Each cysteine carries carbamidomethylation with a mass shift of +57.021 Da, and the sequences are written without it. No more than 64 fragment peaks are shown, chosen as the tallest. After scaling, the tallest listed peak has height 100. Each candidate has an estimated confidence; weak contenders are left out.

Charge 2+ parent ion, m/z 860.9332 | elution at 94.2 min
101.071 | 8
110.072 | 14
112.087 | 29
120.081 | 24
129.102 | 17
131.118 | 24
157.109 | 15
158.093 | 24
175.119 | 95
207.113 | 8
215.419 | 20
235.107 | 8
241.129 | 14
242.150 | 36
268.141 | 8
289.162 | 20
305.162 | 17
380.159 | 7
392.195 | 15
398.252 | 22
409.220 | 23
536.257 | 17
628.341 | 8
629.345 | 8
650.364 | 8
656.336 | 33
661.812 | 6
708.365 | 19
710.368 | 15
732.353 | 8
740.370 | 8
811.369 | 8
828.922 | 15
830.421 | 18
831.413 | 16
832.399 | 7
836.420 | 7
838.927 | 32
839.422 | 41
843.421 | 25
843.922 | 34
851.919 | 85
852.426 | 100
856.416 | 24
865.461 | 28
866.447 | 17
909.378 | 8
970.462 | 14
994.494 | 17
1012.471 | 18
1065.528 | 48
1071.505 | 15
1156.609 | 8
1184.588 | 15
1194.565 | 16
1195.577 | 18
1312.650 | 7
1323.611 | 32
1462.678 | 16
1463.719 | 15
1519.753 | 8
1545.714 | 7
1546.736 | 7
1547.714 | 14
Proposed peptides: {"LQREEAENTLQSFR": "99%"}
Modified residues: none
Chemical formula: C72H117N23O26
Calculated mass: 1719.8540 Da
Error: -1.3 ppm
Explained intensity: 64%
Bonds covered: 11 of 13
From protein: Vimentin (VIM, P08670)
Observed mass: 1719.852 Da
Stretches of unproven order: L1-Q2, S12-F13
Peak annotations:
101.071: imm(Q)
112.087: imm(R-NH3)
120.081: imm(F)
157.109: y1-H2O
158.093: y1-NH3
175.119: y1
207.113: internal SF-CO
235.107: internal SF
242.150: b2
305.162: y2-NH3
392.195: y3-NH3
398.252: b3
409.220: y3
536.257: b9++
628.341: a5
650.364: y5
656.336: b5
740.370: y12++
851.919: prec-H2O++
852.426: prec-NH3++
856.416: b7
865.461: y7
970.462: b8
994.494: y8
1065.528: y9
1071.505: b9
1184.588: b10
1194.565: y10
1195.577: y10 13C
1312.650: b11
1323.611: y11
1462.678: y12-NH3
1546.736: b13

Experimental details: Sample source (organism): Homo sapiens. The sample: material: cells; extract: HLA class I bound peptides (immunoprecipitation); fraction: SCX fraction 2. MS/MS fragmentation: HCD.